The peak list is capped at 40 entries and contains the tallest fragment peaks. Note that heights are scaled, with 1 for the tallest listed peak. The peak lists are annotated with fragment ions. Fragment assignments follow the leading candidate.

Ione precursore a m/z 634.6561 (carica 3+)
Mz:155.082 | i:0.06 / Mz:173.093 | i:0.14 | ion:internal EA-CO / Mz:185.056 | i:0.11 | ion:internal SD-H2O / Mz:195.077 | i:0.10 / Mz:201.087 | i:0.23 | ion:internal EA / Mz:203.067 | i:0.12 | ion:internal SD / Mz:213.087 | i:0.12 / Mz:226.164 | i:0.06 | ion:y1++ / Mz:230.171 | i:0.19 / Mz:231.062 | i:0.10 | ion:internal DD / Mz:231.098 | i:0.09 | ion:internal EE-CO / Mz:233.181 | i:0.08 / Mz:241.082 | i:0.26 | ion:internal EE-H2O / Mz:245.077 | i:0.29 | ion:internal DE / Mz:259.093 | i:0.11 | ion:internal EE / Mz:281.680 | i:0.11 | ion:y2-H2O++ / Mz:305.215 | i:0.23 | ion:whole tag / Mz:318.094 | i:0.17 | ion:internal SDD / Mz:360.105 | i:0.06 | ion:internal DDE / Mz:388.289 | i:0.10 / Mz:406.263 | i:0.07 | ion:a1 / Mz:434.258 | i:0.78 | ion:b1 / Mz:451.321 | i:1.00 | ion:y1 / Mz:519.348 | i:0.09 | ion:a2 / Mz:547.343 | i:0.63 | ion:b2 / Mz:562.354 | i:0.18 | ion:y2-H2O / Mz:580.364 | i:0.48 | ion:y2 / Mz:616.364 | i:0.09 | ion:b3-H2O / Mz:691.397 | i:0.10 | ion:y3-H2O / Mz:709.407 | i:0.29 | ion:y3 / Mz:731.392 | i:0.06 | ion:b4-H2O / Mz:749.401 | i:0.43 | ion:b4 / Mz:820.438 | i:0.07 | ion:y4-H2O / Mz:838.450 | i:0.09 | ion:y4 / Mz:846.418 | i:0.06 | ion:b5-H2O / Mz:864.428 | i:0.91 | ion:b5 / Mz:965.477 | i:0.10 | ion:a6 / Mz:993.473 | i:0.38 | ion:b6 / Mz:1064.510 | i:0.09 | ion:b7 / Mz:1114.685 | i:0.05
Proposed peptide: [TMTpro]-EISDDEAEEEK[TMTpro]
How sure: 99%
Modifications: a TMTpro tag on the N-terminus and a TMTpro tag on K11; Calculated mass: 1900.9399 Da; Mass error: +3.5 ppm; Share of listed intensity explained: 92%; Bonds covered: 9 of 10; Precursor neutral mass: 1900.946 Da; Residues the ladder does not order: S3-D4

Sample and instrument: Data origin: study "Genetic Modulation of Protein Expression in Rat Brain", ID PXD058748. Sampled organism(s): Rattus norvegicus. Conditions of this sample: material: whole brain. Enzyme used for proteolysis: trypsin. Run on Orbitrap Fusion, fragmented with HCD.